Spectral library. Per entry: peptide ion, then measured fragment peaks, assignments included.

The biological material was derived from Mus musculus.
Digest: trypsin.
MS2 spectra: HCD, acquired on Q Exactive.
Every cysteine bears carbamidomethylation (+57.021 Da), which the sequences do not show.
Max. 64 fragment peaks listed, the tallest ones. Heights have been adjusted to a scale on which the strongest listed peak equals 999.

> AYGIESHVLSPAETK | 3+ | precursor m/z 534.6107
-----
119.049: 32,
120.080: 108,
129.102: 157 [y1-18],
130.086: 71 [y1-17],
131.081: 27,
136.075: 999 [Imm-Y],
141.065: 32,
143.117: 118 [internal GI-28],
147.112: 98 [y1],
159.076: 42,
171.112: 63 [internal GI],
173.128: 32,
175.118: 82,
207.112: 623 [a2],
212.102: 58,
225.097: 45 [internal SH],
230.149: 36 [y2-18],
235.106: 102 [b2],
235.142: 33,
237.133: 30 [internal HV],
240.133: 100,
248.159: 174 [y2],
258.143: 42,
292.128: 49 [b3],
298.139: 40 [internal PAE],
324.164: 38 [internal SHV],
325.187: 53,
329.194: 35,
336.127: 28 [internal ESH-18],
354.142: 27 [internal ESH],
359.192: 39 [y3-18],
418.206: 31,
435.236: 70,
476.258: 36,
491.271: 64 [y9^2+],
496.250: 60,
506.228: 39,
524.241: 58,
536.280: 171,
545.291: 169 [y5],
590.300: 31 [y11-18^2+],
591.321: 38,
595.317: 42,
599.307: 50 [y11^2+],
614.320: 26,
623.316: 143,
632.322: 140 [y6],
645.352: 84,
649.363: 189,
675.360: 31 [y13-18^2+],
684.360: 144 [y13^2+],
694.363: 37,
736.396: 56,
745.407: 212 [y7],
805.420: 30,
812.427: 269,
823.429: 58,
832.425: 85,
838.417: 43,
844.474: 142 [y8],
911.490: 43,
981.529: 42 [y9],
1068.571: 41 [y10],
1120.564: 30
-----
Probability: 0.99

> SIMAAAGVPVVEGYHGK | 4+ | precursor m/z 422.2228
-----
120.080: 246,
129.102: 346 [y1-18],
130.085: 147 [y1-17],
136.075: 186 [Imm-Y],
143.117: 238,
147.112: 248 [y1],
158.091: 104,
159.090: 129,
169.133: 764,
171.112: 66,
171.148: 107,
173.128: 546 [a2],
175.118: 999,
183.148: 134,
197.127: 353,
199.179: 549,
201.123: 274 [b2],
203.083: 97,
204.133: 114 [y2],
214.100: 149,
221.127: 288,
227.173: 177,
229.117: 92,
249.122: 169,
260.195: 67,
274.120: 67 [internal MAA],
288.201: 68,
296.194: 64 [internal VPV],
322.185: 77,
329.173: 147 [y9^3+],
332.161: 78 [b3],
341.191: 246 [y3],
344.168: 123,
357.248: 526,
379.207: 471,
385.189: 72 [b4-18],
388.198: 92,
395.196: 95 [y7^2+],
401.287: 67,
405.223: 74,
406.206: 226,
453.242: 41,
456.228: 96 [b5-18],
493.257: 89 [y9^2+],
504.279: 103,
553.369: 181,
558.263: 41,
561.273: 200 [y5],
584.284: 89 [b7-18],
586.262: 87,
601.398: 207,
617.365: 579,
632.338: 136,
666.452: 114,
672.307: 88 [y6-18],
674.396: 84,
690.316: 324 [y6],
730.449: 209,
745.420: 78,
789.383: 531 [y7],
862.424: 67,
888.448: 131 [y8],
889.465: 66,
985.502: 77 [y9]
-----
Probability: 0.99

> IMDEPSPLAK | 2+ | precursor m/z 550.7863
-----
84.045: 117 [Imm-E-18],
84.081: 234 [Imm-K-17],
86.097: 999 [Imm-L/I],
88.040: 56 [Imm-D],
101.071: 48,
102.055: 56 [Imm-E],
110.071: 299,
120.081: 271,
129.102: 224 [y1-18],
130.086: 56 [y1-17],
136.075: 232,
143.117: 66,
147.112: 235 [y1],
157.133: 44,
158.091: 34,
169.133: 332,
171.112: 40,
173.128: 123,
175.118: 178,
185.092: 47 [internal PS],
187.107: 122,
201.123: 43 [y2-17],
215.138: 34,
217.136: 412 [a2],
218.150: 36 [y2],
221.083: 38,
225.042: 113,
239.095: 269,
245.130: 53 [b2],
299.062: 60,
301.127: 36,
360.159: 45 [b3],
428.284: 181 [y4],
533.280: 44,
608.269: 40,
612.371: 316 [y6],
856.436: 243 [y8],
987.465: 105 [y9]
-----
Probability: 0.99

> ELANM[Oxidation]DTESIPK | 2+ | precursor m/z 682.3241
-----
101.071: 61,
102.054: 73 [a1],
110.071: 82,
120.080: 165,
129.065: 44,
129.101: 461 [y1-18],
130.049: 48,
130.085: 65 [y1-17],
136.075: 225,
141.065: 44,
147.112: 287 [y1],
159.075: 56,
169.060: 44,
175.118: 388,
186.087: 70 [internal AN],
197.127: 156,
201.085: 48,
215.137: 540 [a2],
226.116: 122,
226.154: 148 [y2-18],
243.133: 153 [b2],
244.092: 58,
244.163: 999 [y2],
246.155: 274,
262.084: 42 [internal NM[Oxidation]],
272.170: 45,
345.222: 47,
365.183: 48,
409.278: 56,
422.241: 45,
444.282: 62 [y4],
466.564: 69,
503.259: 47,
557.236: 58 [b5-18],
560.273: 256,
659.341: 49,
665.297: 49,
674.361: 52 [y6],
789.393: 78 [y7],
986.475: 69 [y9-64],
993.370: 54
-----
Probability: 0.99